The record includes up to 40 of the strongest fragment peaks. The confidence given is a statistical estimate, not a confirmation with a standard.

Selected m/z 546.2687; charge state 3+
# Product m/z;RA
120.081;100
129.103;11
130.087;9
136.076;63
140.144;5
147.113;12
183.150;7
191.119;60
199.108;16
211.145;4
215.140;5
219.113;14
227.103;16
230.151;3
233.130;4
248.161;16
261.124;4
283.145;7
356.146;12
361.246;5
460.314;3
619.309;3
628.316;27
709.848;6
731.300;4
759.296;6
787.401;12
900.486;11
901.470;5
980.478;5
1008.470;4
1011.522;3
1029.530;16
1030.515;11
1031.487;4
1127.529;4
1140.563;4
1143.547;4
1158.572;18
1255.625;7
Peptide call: AFYPEEISSMVLTK with a sodium ion in place of a proton (+21.982 Da) (unlocalised)
Estimated probability: 90%
Lower-ranked matches: none
Observed mass: 1635.784 Da
Marked peaks: imm(F) at 120.081, y1-H2O at 129.103, y1-NH3 at 130.087, imm(Y) at 136.076, y1 at 147.113, a2 at 191.119, internal PE-CO at 199.108, internal LT at 215.140, b2 at 219.113, internal PE at 227.103, y2-H2O at 230.151, internal YP-CO at 233.130, y2 at 248.161, internal YP at 261.124, y3 at 361.246, y4 at 460.314, y11-H2O(2+) at 619.309, y11(2+) at 628.316, y12(2+) at 709.848, a6 at 731.300, b6 at 759.296, y9-H2O at 1011.522, y9 at 1029.530, y10-H2O at 1140.563, y10 at 1158.572, y11 at 1255.625

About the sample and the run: Taxonomy: Homo sapiens. The sample: strain: HEK293T; material: cells; genotype: Flag-YAP with HA-TAK1 kinase-dead overexpression; extract: anti-Flag immunoprecipitate (YAP). Enzymatic digestion was performed using trypsin. The peptide ions were fragmented by HCD; the mass spectrometer was LTQ Orbitrap Elite.